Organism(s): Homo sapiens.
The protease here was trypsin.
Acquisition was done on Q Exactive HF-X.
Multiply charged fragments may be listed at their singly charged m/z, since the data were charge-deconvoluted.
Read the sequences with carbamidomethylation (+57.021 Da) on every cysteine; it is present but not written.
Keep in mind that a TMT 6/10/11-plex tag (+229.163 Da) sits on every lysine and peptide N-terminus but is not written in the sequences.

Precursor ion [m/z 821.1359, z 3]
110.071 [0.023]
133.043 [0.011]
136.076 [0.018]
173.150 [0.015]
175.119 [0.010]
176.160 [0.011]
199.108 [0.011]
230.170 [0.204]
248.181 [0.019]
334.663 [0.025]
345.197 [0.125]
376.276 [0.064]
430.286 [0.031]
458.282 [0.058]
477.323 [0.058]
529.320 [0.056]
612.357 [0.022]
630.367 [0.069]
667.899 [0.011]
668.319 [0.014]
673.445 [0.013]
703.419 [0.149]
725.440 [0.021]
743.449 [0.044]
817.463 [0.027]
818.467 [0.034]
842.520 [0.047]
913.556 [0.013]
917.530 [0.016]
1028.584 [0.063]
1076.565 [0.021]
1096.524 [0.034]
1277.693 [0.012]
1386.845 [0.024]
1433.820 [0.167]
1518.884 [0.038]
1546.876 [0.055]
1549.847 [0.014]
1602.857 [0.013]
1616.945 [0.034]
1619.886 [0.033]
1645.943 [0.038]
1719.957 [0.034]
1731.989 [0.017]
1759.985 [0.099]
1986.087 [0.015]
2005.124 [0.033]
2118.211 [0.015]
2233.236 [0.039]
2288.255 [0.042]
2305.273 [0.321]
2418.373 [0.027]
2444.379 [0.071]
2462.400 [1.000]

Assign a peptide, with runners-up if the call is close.
- DIATIVADKCVNPETK | 0.99

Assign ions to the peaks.
376.276 is y1 +K, 477.323 is y2 +T, 703.419 is y4 +PE, 817.463 is y5 +N, 1076.565 is y7 +CV, 1433.820 is y8 +K, 1619.886 is y10 +AD, 345.197 is b1 +D, 458.282 is b2 +I, 529.320 is b3 +A, 630.367 is b4 +T, 743.449 is b5 +I, 842.520 is b6 +V, 913.556 is b7 +A, 1028.584 is b8 +D, 1602.857 is y10-NH3, 612.357 is b4-H2O, 725.440 is b5-H2O, 430.286 is a2, 133.043 is immonium C(cam), 230.170 is intact tag